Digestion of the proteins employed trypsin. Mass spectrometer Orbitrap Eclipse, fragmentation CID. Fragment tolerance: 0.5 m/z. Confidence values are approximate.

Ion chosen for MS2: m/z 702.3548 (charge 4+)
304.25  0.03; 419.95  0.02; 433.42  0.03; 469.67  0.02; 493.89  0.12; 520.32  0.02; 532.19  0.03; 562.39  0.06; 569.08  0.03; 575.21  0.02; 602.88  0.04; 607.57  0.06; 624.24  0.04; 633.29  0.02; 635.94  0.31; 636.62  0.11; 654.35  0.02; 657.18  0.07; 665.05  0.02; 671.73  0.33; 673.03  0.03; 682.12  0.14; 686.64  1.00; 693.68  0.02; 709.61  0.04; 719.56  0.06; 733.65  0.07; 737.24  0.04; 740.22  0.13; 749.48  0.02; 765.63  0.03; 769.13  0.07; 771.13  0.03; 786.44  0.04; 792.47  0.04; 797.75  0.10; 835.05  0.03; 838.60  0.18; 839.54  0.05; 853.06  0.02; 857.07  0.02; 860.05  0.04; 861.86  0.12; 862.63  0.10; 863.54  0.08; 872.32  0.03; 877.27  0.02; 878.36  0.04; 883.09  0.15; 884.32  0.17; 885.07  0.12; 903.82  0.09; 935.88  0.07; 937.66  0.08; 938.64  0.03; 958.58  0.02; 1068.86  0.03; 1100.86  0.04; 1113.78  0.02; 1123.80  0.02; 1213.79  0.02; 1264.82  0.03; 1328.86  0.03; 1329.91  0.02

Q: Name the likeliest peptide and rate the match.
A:
#1 [TMTpro]-QEFEVM[Oxidation]EDHAGTYGLGDRK[TMTpro], 0.99

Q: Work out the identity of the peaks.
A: 493.89 [y11^3], 562.39 [b2], 635.94 [y9^2], 671.73 [y10^2], 709.61 [b3], 733.65 [b9^2], 740.22 [y11^2], 769.13 [b10^2], 797.75 [y12^2 or b11^2], 838.60 [b4], 839.54 [b4 isotope], 861.86 [y13^2], 935.88 [y14^2], 937.66 [b5], 938.64 [b5 isotope], 1100.86 [b17^2], 1328.86 [b8], 1329.91 [b8 isotope]